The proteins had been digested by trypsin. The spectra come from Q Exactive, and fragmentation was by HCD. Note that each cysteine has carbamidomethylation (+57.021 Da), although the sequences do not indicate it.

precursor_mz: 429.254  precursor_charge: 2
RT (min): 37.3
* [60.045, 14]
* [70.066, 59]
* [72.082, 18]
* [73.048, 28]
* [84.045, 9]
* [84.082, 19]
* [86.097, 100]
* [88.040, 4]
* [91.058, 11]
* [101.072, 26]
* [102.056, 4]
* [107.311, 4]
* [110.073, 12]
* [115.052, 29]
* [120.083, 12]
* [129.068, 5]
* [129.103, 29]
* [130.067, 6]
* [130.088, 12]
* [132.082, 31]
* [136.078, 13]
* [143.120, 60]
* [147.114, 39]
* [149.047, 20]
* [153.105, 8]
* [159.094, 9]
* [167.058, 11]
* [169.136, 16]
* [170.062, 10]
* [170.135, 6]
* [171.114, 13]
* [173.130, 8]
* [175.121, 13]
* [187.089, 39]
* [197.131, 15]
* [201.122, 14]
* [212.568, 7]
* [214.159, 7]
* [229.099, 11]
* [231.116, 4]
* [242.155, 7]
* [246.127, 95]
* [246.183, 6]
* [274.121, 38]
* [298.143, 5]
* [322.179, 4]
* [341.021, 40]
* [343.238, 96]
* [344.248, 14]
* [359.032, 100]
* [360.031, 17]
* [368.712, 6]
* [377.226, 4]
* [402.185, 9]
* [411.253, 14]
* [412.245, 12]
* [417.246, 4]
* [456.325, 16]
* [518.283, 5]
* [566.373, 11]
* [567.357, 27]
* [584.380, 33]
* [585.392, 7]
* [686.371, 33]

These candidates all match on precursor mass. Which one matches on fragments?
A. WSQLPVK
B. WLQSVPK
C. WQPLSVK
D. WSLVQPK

A, peptide WSQLPVK. How many b and y ions does each candidate match? 6 for A, 2 for B, 2 for C and 3 for D.

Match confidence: 99%
Labelled peaks: 86.10 (Imm-L/I), 343.24 (y3), 246.13 (a2), 70.07 (Imm-P), 147.11 (y1), 274.12 (b2), 584.38 (y5), 129.10 (y1-H2O), 567.36 (y5-NH3), 101.07 (Imm-Q), 84.08 (Imm-K-NH3), 72.08 (Imm-V), 456.33 (y4), 169.14 (internal-PV-CO), 197.13 (internal-PV), 60.05 (Imm-S), 130.09 (y1-NH3), 402.19 (b3), 84.05 (Imm-Q-NH3), 159.09 (Imm-W), 246.18 (y2)